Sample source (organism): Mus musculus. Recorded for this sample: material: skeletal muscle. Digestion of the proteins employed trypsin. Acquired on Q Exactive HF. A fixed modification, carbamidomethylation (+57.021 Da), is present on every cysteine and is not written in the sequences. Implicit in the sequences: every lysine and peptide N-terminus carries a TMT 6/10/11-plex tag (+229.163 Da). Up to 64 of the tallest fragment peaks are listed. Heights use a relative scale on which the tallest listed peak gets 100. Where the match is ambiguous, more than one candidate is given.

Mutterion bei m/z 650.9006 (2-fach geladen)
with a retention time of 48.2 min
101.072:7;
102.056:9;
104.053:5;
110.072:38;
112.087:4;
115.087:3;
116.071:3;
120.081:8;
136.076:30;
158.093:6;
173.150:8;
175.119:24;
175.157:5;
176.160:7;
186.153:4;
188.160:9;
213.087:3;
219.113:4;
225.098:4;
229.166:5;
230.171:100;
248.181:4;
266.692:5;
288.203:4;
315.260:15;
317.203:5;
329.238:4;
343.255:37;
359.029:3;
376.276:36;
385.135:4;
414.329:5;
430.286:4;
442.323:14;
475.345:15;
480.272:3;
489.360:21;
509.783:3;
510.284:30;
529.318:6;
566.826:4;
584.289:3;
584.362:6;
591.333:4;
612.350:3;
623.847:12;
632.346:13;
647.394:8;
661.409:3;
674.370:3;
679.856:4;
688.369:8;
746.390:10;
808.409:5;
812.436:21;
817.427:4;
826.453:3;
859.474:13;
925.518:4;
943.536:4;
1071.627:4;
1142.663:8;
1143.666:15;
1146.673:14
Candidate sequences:
1) LVPDGDVK (confidence 98%)
Mods: only the fixed ones
Elemental formula: C53[13C]8H103N11[15N]2O17
Explained intensity: 37%
Bond coverage: 5 of 7
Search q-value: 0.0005
Source protein: SH3 and PX domain-containing protein 2B (Sh3pxd2b, A2AAY5)
Species: Mus musculus
Observed mass: 1299.787 Da
Order not fixed by the main ion series: P3-D4, G5-D6
Assignments: y1+ 376.276, y2+ 475.345, y4+ 647.394, y6+ 859.474, b1+ 343.255, b2+ 442.323, b6+ 826.453, b7+ 925.518, a1+ 315.260, a2+ 414.329, internal-PDGD 385.135, tag ion 230.171